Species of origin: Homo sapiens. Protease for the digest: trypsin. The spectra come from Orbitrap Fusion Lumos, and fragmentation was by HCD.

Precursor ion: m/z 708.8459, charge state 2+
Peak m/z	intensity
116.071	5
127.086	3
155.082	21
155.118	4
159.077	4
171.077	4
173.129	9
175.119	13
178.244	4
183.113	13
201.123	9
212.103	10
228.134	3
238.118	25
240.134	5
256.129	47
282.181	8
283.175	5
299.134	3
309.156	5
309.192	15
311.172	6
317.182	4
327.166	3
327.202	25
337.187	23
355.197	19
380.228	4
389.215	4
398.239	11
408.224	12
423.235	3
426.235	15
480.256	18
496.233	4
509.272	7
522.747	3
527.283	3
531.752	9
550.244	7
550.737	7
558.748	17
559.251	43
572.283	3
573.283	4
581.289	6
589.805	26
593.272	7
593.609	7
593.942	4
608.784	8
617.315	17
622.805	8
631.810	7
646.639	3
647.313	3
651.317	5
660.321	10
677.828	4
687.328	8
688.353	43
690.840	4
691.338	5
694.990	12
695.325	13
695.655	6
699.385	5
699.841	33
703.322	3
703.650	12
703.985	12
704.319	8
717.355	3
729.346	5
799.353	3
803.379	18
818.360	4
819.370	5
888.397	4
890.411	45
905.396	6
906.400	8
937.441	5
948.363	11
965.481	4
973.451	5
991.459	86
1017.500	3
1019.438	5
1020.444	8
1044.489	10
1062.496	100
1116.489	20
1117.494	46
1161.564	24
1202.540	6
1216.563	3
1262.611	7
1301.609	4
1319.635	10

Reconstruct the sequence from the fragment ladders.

The precursor, m/z 708.8459 with charge state 2+, has neutral mass 1415.677 Da.

The y-ion series, read from the C-terminus, with a start of 19.018 (water plus a proton):
y1 175.119: +156.101 = R
y3 423.235: +248.116 = maybe F + T; order not shown
y4 480.256: +57.021 = G
y5 617.315: +137.059 = H
y6 688.353: +71.038 = A
y7 803.379: +115.026 = D
y8 890.411: +87.032 = S
y9 991.459: +101.048 = T
y10 1062.496: +71.037 = A
y11 1161.564: +99.068 = V
y12 1262.611: +101.047 = T
y13 1319.635: +57.024 = G
MH+ exceeds the last y ion by 97.05, corresponding to P

In the b series, reading runs from the N-terminus and begins at a proton (1.007):
b2 155.082: +154.075 = maybe G + P; order not shown
b3 256.129: +101.047 = T
b4 355.197: +99.068 = V
b5 426.235: +71.038 = A
b6 527.283: +101.048 = T
b8 729.346: +202.063 = maybe A + M, or D + S; order not shown
b10 937.441: +208.095 = maybe A + H; order not shown

That gives PGTVATSDAHG<248.116>R; these steps do not settle the rest.

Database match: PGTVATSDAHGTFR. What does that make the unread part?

248.116: TF, 248.116 by calculation
The whole peptide comes to 1415.679 Da, against 1415.677 measured.

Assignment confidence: 0.99
Fragment annotation: a2 127.09, b2 155.08, int GT 159.08, int TV-28 173.13, y1 175.12, int TV-18 183.11, int TV 201.12, a3 228.13, b3-18 238.12, b3 256.13, a4 327.20, b4-18 337.19, b4 355.20, a5 398.24, b5-18 408.22, y3 423.24, b5 426.24, y4 480.26, y9^2+ 496.23, b6-18 509.27, y10-18^2+ 522.75, b6 527.28, y10^2+ 531.75, y11-18^2+ 572.28, y11^2+ 581.29, y5 617.32, y12-18^2+ 622.81, y12^2+ 631.81, y13-18^2+ 651.32, y13^2+ 660.32, y6 688.35, prec-18^2+ 699.84, b8 729.35, y7 803.38, y8 890.41, b10 937.44, y9-18 973.45, y9 991.46, y10-18 1044.49, y10 1062.50, y11 1161.56, y12 1262.61, y13 1319.64